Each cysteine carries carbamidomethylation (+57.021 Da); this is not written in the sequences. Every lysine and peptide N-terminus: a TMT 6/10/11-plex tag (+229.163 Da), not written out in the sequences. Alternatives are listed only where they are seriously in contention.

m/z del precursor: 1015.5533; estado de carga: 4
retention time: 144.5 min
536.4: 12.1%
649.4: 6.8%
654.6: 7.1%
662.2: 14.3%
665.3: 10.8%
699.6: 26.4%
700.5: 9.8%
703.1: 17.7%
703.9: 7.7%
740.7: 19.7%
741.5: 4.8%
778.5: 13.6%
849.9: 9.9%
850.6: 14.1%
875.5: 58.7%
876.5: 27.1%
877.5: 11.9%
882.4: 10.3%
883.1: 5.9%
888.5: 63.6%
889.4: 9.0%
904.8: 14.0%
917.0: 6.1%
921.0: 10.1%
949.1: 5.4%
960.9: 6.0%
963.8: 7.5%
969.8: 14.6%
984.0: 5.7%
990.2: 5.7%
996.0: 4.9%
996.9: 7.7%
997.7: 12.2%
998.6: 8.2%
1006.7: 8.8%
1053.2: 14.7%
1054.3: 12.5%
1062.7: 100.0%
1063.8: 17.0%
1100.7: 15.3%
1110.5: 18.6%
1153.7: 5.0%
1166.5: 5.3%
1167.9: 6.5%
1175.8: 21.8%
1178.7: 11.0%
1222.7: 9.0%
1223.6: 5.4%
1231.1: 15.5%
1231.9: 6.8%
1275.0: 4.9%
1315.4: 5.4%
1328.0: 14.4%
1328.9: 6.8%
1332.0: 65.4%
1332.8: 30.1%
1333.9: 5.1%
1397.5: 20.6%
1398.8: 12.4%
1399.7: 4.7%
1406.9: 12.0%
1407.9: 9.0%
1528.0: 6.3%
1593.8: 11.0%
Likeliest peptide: NHELSGLNKEELAVLLLQSDPFFMPEICK
Assignment confidence: 0.99
Mods: only the fixed ones
Molecular formula: C175[13C]12H299N40[15N]3O52S2
Backbone bonds with an ion: 11 of 28
Protein: Zinc finger CCCH-type antiviral protein 1 (ZC3HAV1, Q7Z2W4)
Organism: Homo sapiens
Residues whose order the peaks leave open: N1-E11, L12-V14, L17-D20, P21-F22, C28-K29
Labelled peaks:
536.4: 12.1% (y2)
649.4: 6.8% (y3)
654.6: 7.1% (?)
662.2: 14.3% (?)
665.3: 10.8% (b14³⁺)
699.6: 26.4% (y9²⁺)
700.5: 9.8% (?)
703.1: 17.7% (b15³⁺)
703.9: 7.7% (?)
740.7: 19.7% (b16³⁺)
741.5: 4.8% (?)
778.5: 13.6% (y4)
849.9: 9.9% (?)
850.6: 14.1% (?)
875.5: 58.7% (y5)
876.5: 27.1% (y5 M+1)
877.5: 11.9% (?)
882.4: 10.3% (?)
883.1: 5.9% (?)
888.5: 63.6% (b20³⁺)
889.4: 9.0% (?)
904.8: 14.0% (?)
917.0: 6.1% (?)
921.0: 10.1% (y13²⁺ or b21³⁺)
949.1: 5.4% (?)
960.9: 6.0% (?)
963.8: 7.5% (?)
969.8: 14.6% (b22³⁺)
984.0: 5.7% (?)
990.2: 5.7% (?)
996.0: 4.9% (?)
996.9: 7.7% (?)
997.7: 12.2% (?)
998.6: 8.2% (?)
1006.7: 8.8% (y6)
1053.2: 14.7% (?)
1054.3: 12.5% (?)
1062.7: 100.0% (b24³⁺)
1063.8: 17.0% (?)
1100.7: 15.3% (?)
1110.5: 18.6% (?)
1153.7: 5.0% (y7)
1166.5: 5.3% (?)
1167.9: 6.5% (?)
1175.8: 21.8% (y18²⁺)
1178.7: 11.0% (?)
1222.7: 9.0% (?)
1223.6: 5.4% (?)
1231.1: 15.5% (?)
1231.9: 6.8% (?)
1275.0: 4.9% (?)
1315.4: 5.4% (?)
1328.0: 14.4% (?)
1328.9: 6.8% (?)
1332.0: 65.4% (b20²⁺)
1332.8: 30.1% (?)
1333.9: 5.1% (?)
1397.5: 20.6% (?)
1398.8: 12.4% (?)
1399.7: 4.7% (?)
1406.9: 12.0% (?)
1407.9: 9.0% (?)
1528.0: 6.3% (?)
1593.8: 11.0% (?)

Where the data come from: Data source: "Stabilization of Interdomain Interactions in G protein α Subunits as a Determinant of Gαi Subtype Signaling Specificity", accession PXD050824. This one is from Homo sapiens. Cleaved with trypsin. Data were collected with CID fragmentation on Orbitrap Fusion. MS2 resolution: low (0.5 m/z tolerance).